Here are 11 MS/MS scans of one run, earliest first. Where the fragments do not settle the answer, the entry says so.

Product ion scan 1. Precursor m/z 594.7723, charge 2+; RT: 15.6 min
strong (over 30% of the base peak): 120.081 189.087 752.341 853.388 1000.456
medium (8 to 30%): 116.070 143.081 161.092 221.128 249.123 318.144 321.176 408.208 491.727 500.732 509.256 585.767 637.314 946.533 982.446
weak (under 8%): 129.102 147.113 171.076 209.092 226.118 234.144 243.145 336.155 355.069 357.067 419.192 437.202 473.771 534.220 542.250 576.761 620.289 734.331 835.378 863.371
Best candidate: STFTN[+0.9840]QTSSSK
Confidence: 0.99
Close rivals: none in contention
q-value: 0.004
Peak labels:
- y1, 147.11
- y2, 234.14
- y3, 321.18
- y4, 408.21
- y5, 509.26
- y6, 637.31
- y7, 752.34
- y8, 853.39
- y9, 1000.46
- y9(2+), 500.73
- b2, 189.09
- b3, 336.16
- b4, 437.20
- y1-H2O, 129.10
- y6-NH3, 620.29
- y7-H2O, 734.33
- y8-H2O, 835.38
- y9-H2O, 982.45
- y9-H2O(2+), 491.73
- y10-H2O(2+), 542.25
- b2-H2O, 171.08
- b3-H2O, 318.14
- b4-H2O, 419.19
- b5-H2O, 534.22
- a2, 161.09
- precursor-H2O(2+), 585.77
- int. TF-CO, 221.13
- int. TF, 249.12
- imm. F, 120.08

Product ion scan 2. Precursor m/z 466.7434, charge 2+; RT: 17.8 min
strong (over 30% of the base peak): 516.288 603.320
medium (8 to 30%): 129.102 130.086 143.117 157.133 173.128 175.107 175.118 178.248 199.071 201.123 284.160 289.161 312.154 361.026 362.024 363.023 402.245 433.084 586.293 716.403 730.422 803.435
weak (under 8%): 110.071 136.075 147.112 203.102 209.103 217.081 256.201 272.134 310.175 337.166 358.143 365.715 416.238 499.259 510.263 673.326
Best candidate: ESISNINR
Confidence: 0.99
Close rivals: none in contention
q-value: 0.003
Peak labels:
- y1, 175.12
- y2, 289.16
- y3, 402.25
- y4, 516.29
- y5, 603.32
- y6, 716.40
- y7, 803.44
- b2, 217.08
- y2-NH3, 272.13
- y4-NH3, 499.26
- y5-NH3, 586.29
- b2-H2O, 199.07
- b3-H2O, 312.15
- int. SI-CO, 173.13
- int. SI, 201.12

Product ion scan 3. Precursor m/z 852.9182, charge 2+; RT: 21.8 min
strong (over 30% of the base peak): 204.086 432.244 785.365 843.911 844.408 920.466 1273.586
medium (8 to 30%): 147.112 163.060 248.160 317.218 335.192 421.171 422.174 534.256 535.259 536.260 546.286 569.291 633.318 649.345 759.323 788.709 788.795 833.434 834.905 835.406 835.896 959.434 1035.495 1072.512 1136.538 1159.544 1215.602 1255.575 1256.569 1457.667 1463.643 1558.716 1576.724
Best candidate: KLN[-17.0265]ETTDSSISNPSTK
Confidence: 0.70
Close rivals: other (0.30)
Peak labels:
- y1, 147.11
- y2, 248.16
- y3, 335.19
- y4, 432.24
- y5, 546.29
- y6, 633.32
- y8, 833.43
- y9, 920.47
- y10, 1035.50
- y11, 1136.54
- y14, 1463.64
- y15, 1576.72
- b5, 569.29
- b7, 785.37
- b9, 959.43
- b10, 1072.51
- b11, 1159.54
- b12, 1273.59
- b14, 1457.67
- b15, 1558.72
- b12-H2O, 1255.58
- b12-NH3, 1256.57
- precursor-H2O(2+), 843.91
- precursor-NH3(2+), 844.41

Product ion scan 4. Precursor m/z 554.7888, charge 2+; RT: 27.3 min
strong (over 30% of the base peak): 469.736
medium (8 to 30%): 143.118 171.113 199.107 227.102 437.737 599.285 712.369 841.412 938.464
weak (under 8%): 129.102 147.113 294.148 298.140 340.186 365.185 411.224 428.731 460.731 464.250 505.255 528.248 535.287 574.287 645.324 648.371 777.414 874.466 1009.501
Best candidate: VAPELAYAM[+15.9949]K
Confidence: 0.99
Close rivals: none in contention
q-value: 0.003
Peak labels:
- y1, 147.11
- y2, 294.15
- y3, 365.19
- y4, 528.25
- y5, 599.29
- y6, 712.37
- y7, 841.41
- y8, 938.46
- y8(2+), 469.74
- y9, 1009.50
- y9(2+), 505.26
- b2, 171.11
- y1-H2O, 129.10
- y4-CH4SO, 464.25
- y5-CH4SO, 535.29
- y6-CH4SO, 648.37
- y7-CH4SO, 777.41
- y8-CH4SO, 874.47
- y8-CH4SO(2+), 437.74
- y8-H2O(2+), 460.73
- a2, 143.12
- int. PE-CO, 199.11
- int. PE, 227.10
- int. APE, 298.14
- int. PEL, 340.19
- int. APEL, 411.22
- int. PELAY, 574.29
- int. PELAYA, 645.32

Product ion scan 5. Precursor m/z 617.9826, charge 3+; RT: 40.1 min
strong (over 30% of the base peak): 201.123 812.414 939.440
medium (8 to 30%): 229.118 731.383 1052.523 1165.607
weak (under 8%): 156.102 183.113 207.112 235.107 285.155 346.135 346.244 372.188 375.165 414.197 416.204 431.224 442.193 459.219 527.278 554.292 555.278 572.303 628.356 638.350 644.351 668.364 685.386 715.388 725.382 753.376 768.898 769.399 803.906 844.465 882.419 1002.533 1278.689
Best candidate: DISSGNILLDNDYTAKI
Confidence: 0.90
Close rivals: none in contention
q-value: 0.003
Peak labels:
- y8, 939.44
- y9, 1052.52
- y10, 1165.61
- y11, 1278.69
- y13(2+), 725.38
- y14(2+), 768.90
- y15(2+), 812.41
- b2, 229.12
- y15-NH3(2+), 803.91
- b5-H2O, 442.19
- a2, 201.12
- int. GNI, 285.16
- int. SSGN, 346.14
- int. SGNI, 372.19
- y14(2+) iso1, 769.40

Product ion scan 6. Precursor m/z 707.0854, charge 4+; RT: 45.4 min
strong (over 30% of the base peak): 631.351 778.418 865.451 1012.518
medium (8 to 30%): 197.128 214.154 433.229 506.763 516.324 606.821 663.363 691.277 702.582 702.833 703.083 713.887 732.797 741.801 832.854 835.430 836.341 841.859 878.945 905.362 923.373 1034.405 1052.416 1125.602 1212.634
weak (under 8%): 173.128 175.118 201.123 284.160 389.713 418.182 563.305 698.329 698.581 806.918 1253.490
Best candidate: QIEEHTDSESGGETLSIFSFDGK[+57.0215]VR
Confidence: 0.70
Close rivals: other (0.30)
Peak labels:
- y1, 175.12
- y4, 516.32
- y5, 631.35
- y6, 778.42
- y6(2+), 389.71
- y7, 865.45
- y7(2+), 433.23
- y8, 1012.52
- y8(2+), 506.76
- y9, 1125.60
- y9(2+), 563.31
- y10, 1212.63
- y10(2+), 606.82
- y11(2+), 663.36
- y12(2+), 713.89
- y14(2+), 806.92
- y15(2+), 835.43
- y16(2+), 878.95
- b7-NH3, 836.34
- b7-H2O(2+), 418.18
- b8-NH3, 923.37
- b9-NH3, 1052.42
- b12-NH3, 1253.49
- b13-H2O(2+), 691.28
- b14-H2O(2+), 741.80
- b16-H2O(2+), 841.86
- a2, 214.15
- precursor-H2O(4+), 702.58
- precursor-NH3(4+), 702.83
- int. LS-CO, 173.13
- int. LS, 201.12
- precursor-NH3(4+) iso1, 703.08

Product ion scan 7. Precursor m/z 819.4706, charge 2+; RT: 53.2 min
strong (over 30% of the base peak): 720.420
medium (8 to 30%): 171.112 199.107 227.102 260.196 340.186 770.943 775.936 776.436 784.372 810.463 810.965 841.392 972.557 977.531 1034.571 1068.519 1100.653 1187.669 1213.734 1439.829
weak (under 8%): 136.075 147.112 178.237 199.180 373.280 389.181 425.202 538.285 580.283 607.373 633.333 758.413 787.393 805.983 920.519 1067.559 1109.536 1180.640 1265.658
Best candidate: PTPEIKEEVLEILK
Confidence: 0.99
Close rivals: none in contention
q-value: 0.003
Peak labels:
- y1, 147.11
- y2, 260.20
- y3, 373.28
- y8, 972.56
- y9, 1100.65
- y10, 1213.73
- y10(2+), 607.37
- y12, 1439.83
- y12(2+), 720.42
- y13(2+), 770.94
- b2, 199.11
- b4, 425.20
- b5, 538.29
- b11, 1265.66
- b11(2+), 633.33
- a2, 171.11
- precursor-H2O(2+), 810.46
- int. PE, 227.10
- int. PEI, 340.19
- precursor-H2O(2+) iso1, 810.97

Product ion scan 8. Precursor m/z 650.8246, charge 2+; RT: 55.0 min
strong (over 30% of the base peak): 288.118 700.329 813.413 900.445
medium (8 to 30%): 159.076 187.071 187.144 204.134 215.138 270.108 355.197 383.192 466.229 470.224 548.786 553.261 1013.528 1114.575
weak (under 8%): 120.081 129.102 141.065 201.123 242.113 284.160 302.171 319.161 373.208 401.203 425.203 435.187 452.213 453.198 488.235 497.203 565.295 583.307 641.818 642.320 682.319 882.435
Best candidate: GETLSIFSFDGK
Confidence: 0.99
Close rivals: none in contention
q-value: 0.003
Peak labels:
- y2, 204.13
- y3, 319.16
- y4, 466.23
- y5, 553.26
- y6, 700.33
- y7, 813.41
- y8, 900.45
- y9, 1013.53
- y10, 1114.58
- b2, 187.07
- b3, 288.12
- b4, 401.20
- b5, 488.24
- y1-H2O, 129.10
- y6-H2O, 682.32
- y8-H2O, 882.44
- y10-H2O(2+), 548.79
- b3-H2O, 270.11
- b4-H2O, 383.19
- b5-H2O, 470.22
- b6-H2O, 583.31
- a2, 159.08
- a4, 373.21
- precursor-H2O(2+), 641.82
- int. TL-CO, 187.14
- int. LS, 201.12
- int. TL, 215.14
- int. TLS-H2O, 284.16
- int. TLS, 302.17
- int. FSFD, 497.20
- imm. F, 120.08
- precursor-H2O(2+) iso1, 642.32

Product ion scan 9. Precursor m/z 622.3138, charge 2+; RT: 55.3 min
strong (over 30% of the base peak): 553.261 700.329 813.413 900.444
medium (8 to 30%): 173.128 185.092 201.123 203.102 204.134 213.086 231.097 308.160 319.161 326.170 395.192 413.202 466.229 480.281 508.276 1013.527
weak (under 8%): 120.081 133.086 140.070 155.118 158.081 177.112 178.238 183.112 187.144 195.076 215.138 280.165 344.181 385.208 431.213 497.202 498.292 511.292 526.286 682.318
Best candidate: ETLSIFSFDGK
Confidence: 0.99
Close rivals: none in contention
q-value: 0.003
Peak labels:
- y2, 204.13
- y3, 319.16
- y4, 466.23
- y5, 553.26
- y6, 700.33
- y7, 813.41
- y8, 900.44
- y9, 1013.53
- b2, 231.10
- b3, 344.18
- b4, 431.21
- y6-H2O, 682.32
- b2-H2O, 213.09
- b3-H2O, 326.17
- b4-H2O, 413.20
- b5-H2O, 526.29
- a2, 203.10
- int. LS-CO, 173.13
- int. LS-H2O, 183.11
- int. TL-CO, 187.14
- int. LS, 201.12
- int. TL, 215.14
- int. FSFD, 497.20
- imm. F, 120.08

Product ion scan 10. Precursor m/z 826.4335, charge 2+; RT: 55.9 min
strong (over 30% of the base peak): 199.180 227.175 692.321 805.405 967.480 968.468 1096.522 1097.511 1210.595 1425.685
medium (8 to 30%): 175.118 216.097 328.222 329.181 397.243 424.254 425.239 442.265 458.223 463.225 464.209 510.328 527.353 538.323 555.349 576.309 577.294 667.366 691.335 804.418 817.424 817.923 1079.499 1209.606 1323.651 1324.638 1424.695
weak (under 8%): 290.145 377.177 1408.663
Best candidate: LLTNLEYLDLSSN[+0.9840]R
Confidence: 0.98
Close rivals: none in contention
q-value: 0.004
Peak labels:
- y1, 175.12
- y2, 290.15
- y3, 377.18
- y4, 464.21
- y5, 577.29
- y6, 692.32
- y7, 805.41
- y8, 968.47
- y9, 1097.51
- y10, 1210.60
- y11, 1324.64
- y12, 1425.69
- b2, 227.18
- b3, 328.22
- b4, 442.27
- b5, 555.35
- y9-H2O, 1079.50
- y12-NH3, 1408.66
- b4-H2O, 424.25
- b4-NH3, 425.24
- b5-NH3, 538.32
- b6-NH3, 667.37
- a2, 199.18
- a5, 527.35
- precursor-H2O(2+), 817.42
- precursor-NH3(2+), 817.92
- int. TN, 216.10
- int. LTN, 329.18
- int. TNLE, 458.22

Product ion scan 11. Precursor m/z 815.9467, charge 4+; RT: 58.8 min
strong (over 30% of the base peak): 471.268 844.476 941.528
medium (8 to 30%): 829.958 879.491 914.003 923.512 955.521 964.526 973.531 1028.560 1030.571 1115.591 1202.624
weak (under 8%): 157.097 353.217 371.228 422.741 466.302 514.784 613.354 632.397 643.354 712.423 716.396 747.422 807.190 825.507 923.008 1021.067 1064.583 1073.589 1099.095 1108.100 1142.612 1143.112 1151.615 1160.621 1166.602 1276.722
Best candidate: GVLTLEVIKGEHPGDLVSTLSSSPPDATLSLK
Confidence: 0.99
Close rivals: none in contention
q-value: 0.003
Peak labels:
- y6, 632.40
- y7, 747.42
- y8, 844.48
- y8(2+), 422.74
- y9, 941.53
- y9(2+), 471.27
- y10, 1028.56
- y10(2+), 514.78
- y11, 1115.59
- y12, 1202.62
- b2, 157.10
- b4, 371.23
- b6, 613.35
- b7, 712.42
- b8, 825.51
- b12, 1276.72
- b16(2+), 829.96
- b17(2+), 879.49
- b18(2+), 923.01
- b19(2+), 973.53
- b21(2+), 1073.59
- b23(2+), 1160.62
- y9-H2O, 923.51
- b4-H2O, 353.22
- b5-H2O, 466.30
- b18-H2O(2+), 914.00
- b19-H2O(2+), 964.53
- b20-H2O(2+), 1021.07
- b21-H2O(2+), 1064.58
- b22-H2O(2+), 1108.10
- b23-H2O(2+), 1151.62

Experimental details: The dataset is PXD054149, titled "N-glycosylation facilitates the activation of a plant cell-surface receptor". The sample material stems from Arabidopsis thaliana. MIK2-HA immunopurified from 35S::MIK2-HA seedlings with anti-HA agarose, SDS-PAGE gel band in-gel trypsin digestion; nano-LC C18 60-min gradient, Orbitrap Fusion Lumos DDA with HCD-product-dependent EThcD for glycopeptides. Sample conditions: material: seedlings, MIK2-HA gel band; genotype: 35S::MIK2-HA overexpression; time: 2 weeks; medium: 1/2 MS plates; extract: anti-HA immunoprecipitation, in-gel trypsin digest. The digest was prepared with trypsin. MS/MS on Orbitrap Fusion Lumos, fragmentation by HCD.